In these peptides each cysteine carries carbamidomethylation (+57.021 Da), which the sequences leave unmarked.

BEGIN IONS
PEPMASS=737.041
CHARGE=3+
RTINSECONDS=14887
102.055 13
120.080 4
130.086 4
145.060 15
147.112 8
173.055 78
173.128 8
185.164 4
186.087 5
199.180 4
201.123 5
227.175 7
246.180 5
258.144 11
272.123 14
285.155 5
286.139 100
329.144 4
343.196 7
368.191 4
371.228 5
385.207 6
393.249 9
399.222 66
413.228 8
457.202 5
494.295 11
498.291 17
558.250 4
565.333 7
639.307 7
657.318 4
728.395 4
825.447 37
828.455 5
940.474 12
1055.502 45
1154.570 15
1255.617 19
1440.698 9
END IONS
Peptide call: (carb)-EILVGDVGQTVDDPYATFVK
Probability correct: 99%
Elemental formula: C99H153N23O34
Monoisotopic mass: 2208.0950 Da
Cleavages seen: 16 of 19
Taxon: Homo sapiens
Peak labels:
ion	m/z
immonium E	102.055
immonium F	120.080
y1-NH3	130.086
a1	145.060
y1	147.112
b1	173.055
internal TV-CO	173.128
internal GQ	186.087
internal IL-CO	199.180
internal TV	201.123
internal IL	227.175
y2	246.180
a2	258.144
internal VGD	272.123
internal VGQ	285.155
b2	286.139
internal GDVG	329.144
a3	371.228
internal LVGD	385.207
y3	393.249
b3	399.222
y7++	413.228
y4	494.295
b4	498.291
y5	565.333
y6	728.395
y7	825.447
y8	940.474
y9	1055.502
y10	1154.570
y11	1255.617
y13	1440.698

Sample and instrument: Sample source (organism): Homo sapiens. Sample conditions: material: primary fallopian tube epithelial cells. The digestion used trypsin. Fragmentation: HCD.